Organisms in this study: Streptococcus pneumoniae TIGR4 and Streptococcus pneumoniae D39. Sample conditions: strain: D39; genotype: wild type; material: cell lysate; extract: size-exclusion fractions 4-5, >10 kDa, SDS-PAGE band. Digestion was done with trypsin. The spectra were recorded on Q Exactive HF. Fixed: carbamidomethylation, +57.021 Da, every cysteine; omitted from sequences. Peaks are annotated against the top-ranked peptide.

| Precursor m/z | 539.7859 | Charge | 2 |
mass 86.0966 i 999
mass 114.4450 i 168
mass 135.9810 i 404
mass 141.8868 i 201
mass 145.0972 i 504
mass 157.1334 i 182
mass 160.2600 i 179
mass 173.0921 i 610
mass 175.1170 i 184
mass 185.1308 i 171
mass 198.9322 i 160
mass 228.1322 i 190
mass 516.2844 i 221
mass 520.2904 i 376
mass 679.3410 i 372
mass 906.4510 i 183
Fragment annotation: 175.1170 -> y1, 516.2844 -> y4, 679.3410 -> y5, 173.0921 -> b2, 145.0972 -> a2, 228.1322 -> int(LN), 86.0966 -> imm. L/I
Best match: TALNYNLNR
Confidence: 99%
Runners-up: nothing close
Elemental formula: C46H75N15O15; Calculated monoisotopic mass: 1077.5567 Da; Share of listed intensity explained: 60%; Backbone bonds with an ion: 4 of 8; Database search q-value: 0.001; Protein: Beta-N-acetylhexosaminidase (strH, P49610); Location: 1013-1021; Species: Streptococcus pneumoniae; Measured neutral mass: 1077.557 Da